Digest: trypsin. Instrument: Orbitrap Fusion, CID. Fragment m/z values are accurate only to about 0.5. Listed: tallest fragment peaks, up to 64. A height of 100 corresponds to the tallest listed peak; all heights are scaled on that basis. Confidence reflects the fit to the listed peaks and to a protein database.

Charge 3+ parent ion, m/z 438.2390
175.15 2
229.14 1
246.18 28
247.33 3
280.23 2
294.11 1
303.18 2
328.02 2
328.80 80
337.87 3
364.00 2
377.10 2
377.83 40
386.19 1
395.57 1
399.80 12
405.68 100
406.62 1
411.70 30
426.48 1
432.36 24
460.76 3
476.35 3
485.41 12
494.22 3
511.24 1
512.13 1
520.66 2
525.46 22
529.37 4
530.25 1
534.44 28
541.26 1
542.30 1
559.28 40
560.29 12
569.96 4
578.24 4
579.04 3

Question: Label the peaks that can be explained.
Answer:
y2	246.18
y6	559.28
y6(2+)	280.23
y7(2+)	328.80
b7(2+)	377.83
b11(2+)	534.44
b12(2+)	569.96
y5-NH3	485.41
b11-H2O(2+)	525.46
p-H2O(3+)	432.36
y6 isotope	560.29

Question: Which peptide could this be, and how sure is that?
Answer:
- (ac)-M(ox)LALVAPGAQGAR 0.99

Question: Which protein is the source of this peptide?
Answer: Bri3 binding protein (Bri3bp, A0A0G2JGE0), residues 1 to 13.

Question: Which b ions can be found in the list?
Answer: b7, b11 and b12.